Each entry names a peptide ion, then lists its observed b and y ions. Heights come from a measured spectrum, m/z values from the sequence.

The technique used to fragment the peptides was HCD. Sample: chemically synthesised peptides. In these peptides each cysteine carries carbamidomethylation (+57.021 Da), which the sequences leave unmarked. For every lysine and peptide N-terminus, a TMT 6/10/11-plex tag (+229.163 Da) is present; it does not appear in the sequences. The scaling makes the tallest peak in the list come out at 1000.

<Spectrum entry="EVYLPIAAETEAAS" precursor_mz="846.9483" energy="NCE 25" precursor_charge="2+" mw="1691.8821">
<MZ>248.124 377.167 458.281 478.214 621.345 734.429 831.481 944.565 959.468 1015.603 1086.640 1215.682 1316.730 1445.773</MZ>
<height>31 46 46 62 123 1000 31 615 46 523 354 277 46 31</height>
<label>"y3+" "y4+" "b2+" "y5+" "b3+" "b4+" "b5+" "b6+" "y10+" "b7+" "b8+" "b9+" "b10+" "b11+"</label>
</Spectrum>

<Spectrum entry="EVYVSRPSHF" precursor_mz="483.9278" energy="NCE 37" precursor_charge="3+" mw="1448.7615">
<MZ>166.086 303.145 359.213 390.177 458.281 482.277 487.230 530.803 574.319 621.345 642.849 643.331 720.413 730.363 807.445 829.432 992.495 1091.563</MZ>
<height>580 180 570 60 1000 560 150 90 950 920 180 130 240 330 170 180 200 100</height>
<label>"y1+" "y2+" "b1+" "y3+" "b2+" "b6++" "y4+" "b7++" "b8++" "b3+" "b9++" "y5+" "b4+" "y6+" "b5+" "y7+" "y8+" "y9+"</label>
</Spectrum>

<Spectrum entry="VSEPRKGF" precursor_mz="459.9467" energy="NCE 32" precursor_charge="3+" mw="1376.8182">
<MZ>166.086 329.239 416.271 417.263 525.301 545.313 580.366</MZ>
<height>20 30 70 1000 20 460 40</height>
<label>"y1+" "b1+" "b2+" "y5++" "y7++" "b3+" "y3+"</label>
</Spectrum>